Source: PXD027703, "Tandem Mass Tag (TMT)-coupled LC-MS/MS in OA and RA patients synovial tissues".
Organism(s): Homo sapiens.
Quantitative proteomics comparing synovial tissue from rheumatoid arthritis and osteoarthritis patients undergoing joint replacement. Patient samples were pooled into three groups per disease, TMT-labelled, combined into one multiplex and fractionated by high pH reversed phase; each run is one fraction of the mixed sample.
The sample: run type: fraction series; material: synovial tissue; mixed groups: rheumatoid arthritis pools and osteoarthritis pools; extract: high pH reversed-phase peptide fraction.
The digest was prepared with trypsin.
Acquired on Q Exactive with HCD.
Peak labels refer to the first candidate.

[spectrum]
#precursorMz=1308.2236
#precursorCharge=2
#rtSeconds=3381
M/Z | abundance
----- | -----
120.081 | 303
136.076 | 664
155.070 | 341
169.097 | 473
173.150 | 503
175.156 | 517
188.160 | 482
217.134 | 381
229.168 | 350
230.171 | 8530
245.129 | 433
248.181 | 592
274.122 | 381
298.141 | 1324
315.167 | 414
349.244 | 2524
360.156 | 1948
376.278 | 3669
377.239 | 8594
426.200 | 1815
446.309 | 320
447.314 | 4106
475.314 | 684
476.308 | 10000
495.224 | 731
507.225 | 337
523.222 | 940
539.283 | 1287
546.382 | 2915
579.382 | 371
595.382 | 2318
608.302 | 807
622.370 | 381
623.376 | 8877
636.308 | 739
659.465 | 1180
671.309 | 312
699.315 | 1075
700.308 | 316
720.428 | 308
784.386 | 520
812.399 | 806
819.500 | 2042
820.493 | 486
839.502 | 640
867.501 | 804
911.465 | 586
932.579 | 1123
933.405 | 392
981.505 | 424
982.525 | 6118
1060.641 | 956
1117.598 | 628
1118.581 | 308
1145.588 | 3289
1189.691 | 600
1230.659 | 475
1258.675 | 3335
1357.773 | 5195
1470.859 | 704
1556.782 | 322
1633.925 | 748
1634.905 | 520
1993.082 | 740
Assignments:
y1 +K[+229.1629]	376.278
y2 +A	447.314
y3 +V	546.382
y4 +I	659.465
y5 +C[+57.0215]	819.500
y6 +L	932.579
y7 +Q	1060.641
y8 +E	1189.691
y10 +PA	1357.773
y11 +L	1470.859
y12 +Y	1633.925
y15 +PFD	1993.082
b1 +[+229.1629]-F	377.239
b2 +V	476.308
b3 +F	623.376
b4 +P	720.428
b5 +F	867.501
b6 +D	982.525
b7 +Y	1145.588
b8 +L	1258.675
a1	349.244
a3	595.382
a5	839.502
a7	1117.598
int. PA	169.097
int. FP-CO	217.134
int. FP	245.129
int. LC[+57.0215]	274.122
int. PAE	298.141
int. PFD	360.156
int. PAEQ	426.200
int. FPFD	507.225
int. PFDY	523.222
int. PAEQL	539.283
int. PFDYL	636.308
int. PAEQLC[+57.0215]	699.315
F immonium	120.081
Y immonium	136.076
cleaved tag	230.171
Interpretation: [+229.1629]-FVFPFDYLPAEQLC[+57.0215]IVAK[+229.1629]
Confidence in the match: 0.99
Modifications: a TMT 6/10/11-plex tag on the N-terminus, carbamidomethylation on C14 and a TMT 6/10/11-plex tag on K18
Formula: C121[13C]8H193N23[15N]2O30S
Matched intensity: 88%
Protein: Myoferlin (MYOF, Q9NZM1)
Precursor neutral mass: 2614.433 Da